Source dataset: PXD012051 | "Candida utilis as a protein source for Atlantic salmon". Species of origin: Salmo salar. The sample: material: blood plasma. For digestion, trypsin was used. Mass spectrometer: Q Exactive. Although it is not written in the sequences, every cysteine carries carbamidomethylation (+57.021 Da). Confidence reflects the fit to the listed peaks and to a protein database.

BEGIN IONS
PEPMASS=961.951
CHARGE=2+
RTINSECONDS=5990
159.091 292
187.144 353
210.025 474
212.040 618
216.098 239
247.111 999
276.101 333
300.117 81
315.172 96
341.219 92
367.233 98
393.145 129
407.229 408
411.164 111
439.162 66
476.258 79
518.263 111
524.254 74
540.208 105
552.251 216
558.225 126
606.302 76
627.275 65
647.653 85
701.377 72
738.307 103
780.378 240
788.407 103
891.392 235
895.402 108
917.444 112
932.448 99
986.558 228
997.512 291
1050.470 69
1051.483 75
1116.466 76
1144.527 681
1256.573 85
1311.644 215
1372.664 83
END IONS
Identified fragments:
- 407.23: y3
- 932.45: y7
- 1144.53: y9
- 276.10: b3
- 439.16: b4
- 552.25: b5
- 518.26: y4-NH3
- 524.25: a5
- 300.12: internal PDS
- 341.22: internal LVQ
- 738.31: internal PDSFYQ
Assignment: SGMYLVQPDSFYQPYK [85%] or another sequence or form [15%]
Theoretical neutral mass: 1921.8920 Da; Intensity explained: 28%; Bonds covered: 6 of 15; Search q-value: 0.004; Neutral mass: 1921.887 Da; Peptide ends: one end was not made by the enzyme; Order not fixed by the main ion series: S1-M3, V6-Q7, P8-D9, S10-Q13, P14-K16